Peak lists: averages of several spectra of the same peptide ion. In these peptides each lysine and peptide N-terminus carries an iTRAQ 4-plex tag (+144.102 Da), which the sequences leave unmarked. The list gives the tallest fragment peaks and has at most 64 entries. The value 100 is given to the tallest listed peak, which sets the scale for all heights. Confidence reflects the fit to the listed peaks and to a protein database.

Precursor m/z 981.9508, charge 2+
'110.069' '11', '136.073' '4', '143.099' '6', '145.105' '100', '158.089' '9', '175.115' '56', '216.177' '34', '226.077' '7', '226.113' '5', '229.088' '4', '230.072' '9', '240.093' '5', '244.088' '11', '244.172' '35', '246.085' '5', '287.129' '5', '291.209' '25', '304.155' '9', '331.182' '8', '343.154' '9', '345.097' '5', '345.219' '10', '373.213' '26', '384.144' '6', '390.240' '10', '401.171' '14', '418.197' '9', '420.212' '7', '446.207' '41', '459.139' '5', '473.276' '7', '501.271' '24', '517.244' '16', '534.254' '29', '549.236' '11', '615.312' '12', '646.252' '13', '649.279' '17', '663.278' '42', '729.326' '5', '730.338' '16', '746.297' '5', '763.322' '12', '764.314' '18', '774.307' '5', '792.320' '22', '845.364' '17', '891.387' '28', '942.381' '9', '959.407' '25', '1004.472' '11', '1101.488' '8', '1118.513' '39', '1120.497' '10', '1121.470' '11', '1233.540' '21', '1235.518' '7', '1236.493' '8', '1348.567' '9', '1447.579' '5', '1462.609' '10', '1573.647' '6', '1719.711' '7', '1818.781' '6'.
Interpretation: VEQNDDNIVENMNER (0.99)
Modified residues: only the fixed ones
Chemical formula: C75[13C]3H127N24[15N]O32S
Calculated monoisotopic mass: 1961.8871 Da
Protein: Dual 3',5'-cyclic-AMP and -GMP phosphodiesterase beta (PDEbeta, Q8I6Z7)
Position in protein: 65-79
Residues whose order the peaks leave open: none
Annotation:
'110.069' '11' [?], '136.073' '4' [?], '143.099' '6' [?], '145.105' '100' [tag ion], '158.089' '9' [y1-NH3], '175.115' '56' [y1], '216.177' '34' [a1], '226.077' '7' [int EN-H2O], '226.113' '5' [?], '229.088' '4' [?], '230.072' '9' [int ND], '240.093' '5' [?], '244.088' '11' [int EN], '244.172' '35' [b1], '246.085' '5' [int NM], '287.129' '5' [y2-NH3], '291.209' '25' [?], '304.155' '9' [y2], '331.182' '8' [?], '343.154' '9' [int DNI], '345.097' '5' [int NDD], '345.219' '10' [a2], '373.213' '26' [b2], '384.144' '6' [?], '390.240' '10' [?], '401.171' '14' [y3-NH3], '418.197' '9' [y3], '420.212' '7' [?], '446.207' '41' [?], '459.139' '5' [int NDDN], '473.276' '7' [a3], '501.271' '24' [b3], '517.244' '16' [?], '534.254' '29' [?], '549.236' '11' [y4], '615.312' '12' [b4], '646.252' '13' [y5-NH3], '649.279' '17' [?], '663.278' '42' [y5], '729.326' '5' [?], '730.338' '16' [b5], '746.297' '5' [?], '763.322' '12' [?], '764.314' '18' [?], '774.307' '5' [y6-H2O], '792.320' '22' [y6], '845.364' '17' [b6], '891.387' '28' [y7], '942.381' '9' [b7-NH3], '959.407' '25' [b7], '1004.472' '11' [y8], '1101.488' '8' [y9-NH3], '1118.513' '39' [y9], '1120.497' '10' [?], '1121.470' '11' [?], '1233.540' '21' [y10], '1235.518' '7' [?], '1236.493' '8' [?], '1348.567' '9' [y11], '1447.579' '5' [?], '1462.609' '10' [y12], '1573.647' '6' [y13-NH3], '1719.711' '7' [y14], '1818.781' '6' [?].

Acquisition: Sample source (organism): Plasmodium falciparum. The experiment used HCD for fragmentation.